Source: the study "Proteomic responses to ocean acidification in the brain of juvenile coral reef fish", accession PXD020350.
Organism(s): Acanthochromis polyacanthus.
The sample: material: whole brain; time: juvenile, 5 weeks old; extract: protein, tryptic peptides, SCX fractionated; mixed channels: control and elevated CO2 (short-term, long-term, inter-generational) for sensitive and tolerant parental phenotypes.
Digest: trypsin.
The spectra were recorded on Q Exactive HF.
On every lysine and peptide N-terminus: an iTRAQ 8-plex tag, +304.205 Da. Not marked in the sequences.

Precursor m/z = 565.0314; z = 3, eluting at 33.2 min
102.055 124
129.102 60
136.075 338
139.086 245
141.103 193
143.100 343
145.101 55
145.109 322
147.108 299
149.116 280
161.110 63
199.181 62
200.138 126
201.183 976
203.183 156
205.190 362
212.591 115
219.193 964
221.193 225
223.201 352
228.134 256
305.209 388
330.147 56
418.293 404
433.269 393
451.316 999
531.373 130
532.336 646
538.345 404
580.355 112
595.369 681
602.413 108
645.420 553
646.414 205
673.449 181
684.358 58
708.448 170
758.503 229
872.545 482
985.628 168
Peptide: QVIINLLGSK
Confidence in the match: 99%
PTMs: only the fixed ones | Chemical formula: C63[13C]14H137N19[15N]2O20 | Theoretical neutral mass: 1692.0759 Da | Precursor mass error: -2.1 ppm | Share of listed intensity explained: 42% | Cleavages seen: 9 of 9 | Neutral mass: 1692.072 Da | Residues the ladder does not order: none
Fragment matches:
| m/z | ion |
|---|---|
| 451.316 | y1 +K |
| 538.345 | y2 +S |
| 595.369 | y3 +G |
| 708.448 | y4 +L |
| 433.269 | b1 +Q |
| 532.336 | b2 +V |
| 645.420 | b3 +I |
| 758.503 | b4 +I |
| 872.545 | b5 +N |
| 985.628 | b6 +L |
| 305.209 | cleaved tag |